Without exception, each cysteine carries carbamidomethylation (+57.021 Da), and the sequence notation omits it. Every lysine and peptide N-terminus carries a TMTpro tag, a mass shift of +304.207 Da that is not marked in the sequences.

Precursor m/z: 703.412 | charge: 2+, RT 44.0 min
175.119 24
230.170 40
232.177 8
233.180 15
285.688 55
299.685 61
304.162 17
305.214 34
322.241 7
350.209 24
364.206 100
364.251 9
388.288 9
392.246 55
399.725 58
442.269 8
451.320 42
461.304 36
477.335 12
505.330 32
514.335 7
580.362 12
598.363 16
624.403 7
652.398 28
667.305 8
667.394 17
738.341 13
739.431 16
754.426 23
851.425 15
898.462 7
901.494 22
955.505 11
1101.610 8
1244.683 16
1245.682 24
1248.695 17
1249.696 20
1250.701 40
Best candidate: SIFSSEK
Est. probability: 99%
Cleavages seen: 6 of 6 | Taxon: Rattus norvegicus
Peak annotations: 305.214 = whole tag; 364.251 = a1; 392.246 = b1; 451.320 = y1; 477.335 = a2; 505.330 = b2; 580.362 = y2; 624.403 = a3; 652.398 = b3; 667.394 = y3; 739.431 = b4; 754.426 = y4; 901.494 = y5; 955.505 = b6

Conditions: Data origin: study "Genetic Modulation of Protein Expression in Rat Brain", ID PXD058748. organism=Rattus norvegicus. Sample conditions: material: whole brain. Proteolytic enzyme: trypsin. Peptides were fragmented with HCD and the spectra were recorded on Orbitrap Fusion.